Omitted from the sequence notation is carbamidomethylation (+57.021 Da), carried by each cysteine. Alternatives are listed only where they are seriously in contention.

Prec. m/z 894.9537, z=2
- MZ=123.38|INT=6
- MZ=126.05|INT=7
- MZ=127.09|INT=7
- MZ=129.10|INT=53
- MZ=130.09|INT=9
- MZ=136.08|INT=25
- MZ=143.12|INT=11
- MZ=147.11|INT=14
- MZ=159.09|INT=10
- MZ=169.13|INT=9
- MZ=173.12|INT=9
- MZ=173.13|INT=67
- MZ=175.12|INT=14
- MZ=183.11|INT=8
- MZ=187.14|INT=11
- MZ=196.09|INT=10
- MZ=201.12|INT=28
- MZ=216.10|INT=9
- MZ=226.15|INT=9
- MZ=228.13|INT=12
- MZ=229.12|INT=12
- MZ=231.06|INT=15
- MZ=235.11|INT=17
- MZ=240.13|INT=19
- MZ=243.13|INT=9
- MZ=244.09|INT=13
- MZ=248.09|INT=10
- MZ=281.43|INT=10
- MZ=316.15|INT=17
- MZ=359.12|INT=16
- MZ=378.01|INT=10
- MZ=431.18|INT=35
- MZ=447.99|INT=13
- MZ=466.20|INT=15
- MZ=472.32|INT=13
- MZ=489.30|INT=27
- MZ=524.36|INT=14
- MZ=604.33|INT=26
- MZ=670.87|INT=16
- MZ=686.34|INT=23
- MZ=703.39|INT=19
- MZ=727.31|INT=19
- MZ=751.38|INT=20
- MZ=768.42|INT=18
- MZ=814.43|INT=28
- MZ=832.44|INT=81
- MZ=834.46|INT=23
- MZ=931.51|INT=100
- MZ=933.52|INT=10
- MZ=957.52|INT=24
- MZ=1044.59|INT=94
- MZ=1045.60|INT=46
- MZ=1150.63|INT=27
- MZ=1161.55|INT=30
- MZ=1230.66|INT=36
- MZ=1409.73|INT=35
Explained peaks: y1-H2O 129.10 | y1-NH3 130.09 | y1 147.11 | immonium W 159.09 | a2 173.13 | b2-H2O 183.11 | b2 201.12 | internal DQ-CO 216.10 | internal ID 229.12 | internal DD 231.06 | internal DQ 244.09 | b3 316.15 | internal DDQ 359.12 | b4 431.18 | y4 489.30 | y5 604.33 | y11-H2O^2 670.87 | y6 703.39 | b6-H2O 727.31 | y7-H2O 814.43 | y7 832.44 | y8 931.51 | y9 1044.59 | y10 1230.66
Assignment: SIDDQWLVEVDDKVK, 0.99
PTMs: none
Molecular formula: C79H125N19O28
Theoretical neutral mass: 1787.8941 Da
Share of listed intensity explained: 59%
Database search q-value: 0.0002
Protein's organism: Candida albicans
Observed mass: 1787.893 Da

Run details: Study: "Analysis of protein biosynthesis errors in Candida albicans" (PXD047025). The material is from Candida albicans. Protease: trypsin. The mass spectrometer was Q Exactive.